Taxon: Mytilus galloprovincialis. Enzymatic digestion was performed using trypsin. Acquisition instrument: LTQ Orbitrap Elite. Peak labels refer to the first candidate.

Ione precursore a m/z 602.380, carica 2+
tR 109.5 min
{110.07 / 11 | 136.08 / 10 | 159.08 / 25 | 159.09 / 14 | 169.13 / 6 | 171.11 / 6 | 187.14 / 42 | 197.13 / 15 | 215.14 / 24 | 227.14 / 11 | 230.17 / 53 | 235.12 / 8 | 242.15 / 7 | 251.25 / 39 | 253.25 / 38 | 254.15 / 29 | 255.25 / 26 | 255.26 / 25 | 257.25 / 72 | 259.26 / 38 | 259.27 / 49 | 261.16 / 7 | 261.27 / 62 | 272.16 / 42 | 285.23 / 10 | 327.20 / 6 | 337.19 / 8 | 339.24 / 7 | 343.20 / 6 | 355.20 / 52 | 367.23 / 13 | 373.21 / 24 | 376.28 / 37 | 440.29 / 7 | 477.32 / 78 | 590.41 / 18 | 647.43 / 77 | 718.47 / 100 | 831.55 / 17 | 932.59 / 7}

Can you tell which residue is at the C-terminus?
Lysine, K.

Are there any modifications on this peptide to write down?
Yes, this peptide carries a TMT 6/10/11-plex tag on K10.

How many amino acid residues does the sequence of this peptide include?
Its length is 10 residues.

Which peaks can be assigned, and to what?
718.47 (y5), 477.32 (y2), 647.43 (y4), 230.17 (intact tag), 355.20 (b4-H2O), 187.14 (int(LT-CO)), 272.16 (b3), 376.28 (y1), 254.15 (b3-H2O), 159.08 (b2), 215.14 (int(LT)), 373.21 (b4), 590.41 (y3), 831.55 (y6), 197.13 (int(LT-H2O)), 242.15 (int(IAG)), 932.59 (y7), 171.11 (int(GL)), 343.20 (int(TIAG))

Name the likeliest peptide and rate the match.
TGLTIAGITK(tmt)
How sure: almost certain
Other candidates: none

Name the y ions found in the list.
y1, y2, y3, y4, y5, y6 and y7.

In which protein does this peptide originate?
Talin (MGAL_10B081162, A0A8B6F0P5), residues 1297 to 1306.

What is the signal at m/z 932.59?
The ion observed at m/z 932.59 is y7. It represents the last 7 residues (TIAGITK), charge 1+.

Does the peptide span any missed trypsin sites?
The peptide contains none.